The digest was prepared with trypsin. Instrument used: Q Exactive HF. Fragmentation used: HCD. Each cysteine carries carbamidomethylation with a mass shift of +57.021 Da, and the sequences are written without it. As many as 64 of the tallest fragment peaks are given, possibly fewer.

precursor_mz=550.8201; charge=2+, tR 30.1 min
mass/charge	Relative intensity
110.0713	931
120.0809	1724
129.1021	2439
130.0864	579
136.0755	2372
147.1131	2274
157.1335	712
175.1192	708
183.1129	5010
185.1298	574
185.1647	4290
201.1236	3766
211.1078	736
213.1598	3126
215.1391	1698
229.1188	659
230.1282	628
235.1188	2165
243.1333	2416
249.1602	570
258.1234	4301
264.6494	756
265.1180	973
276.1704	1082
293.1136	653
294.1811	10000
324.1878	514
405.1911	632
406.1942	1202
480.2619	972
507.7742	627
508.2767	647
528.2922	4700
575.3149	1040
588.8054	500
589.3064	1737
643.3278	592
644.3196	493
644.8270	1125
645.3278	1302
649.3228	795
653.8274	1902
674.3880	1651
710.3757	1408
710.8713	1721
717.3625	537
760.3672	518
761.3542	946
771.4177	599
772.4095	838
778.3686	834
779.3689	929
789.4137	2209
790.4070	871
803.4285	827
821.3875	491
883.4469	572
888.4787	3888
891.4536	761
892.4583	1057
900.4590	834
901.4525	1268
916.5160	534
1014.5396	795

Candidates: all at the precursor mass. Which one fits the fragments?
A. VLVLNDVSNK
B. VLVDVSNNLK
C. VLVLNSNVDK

Candidate B.

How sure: secure
Fragment matches:
129.1021 y1-H2O
130.0864 y1-NH3
147.1131 y1
185.1647 a2
213.1598 b2
575.3149 y5
674.3880 y6
710.3757 b7-NH3
789.4137 y7
888.4787 y8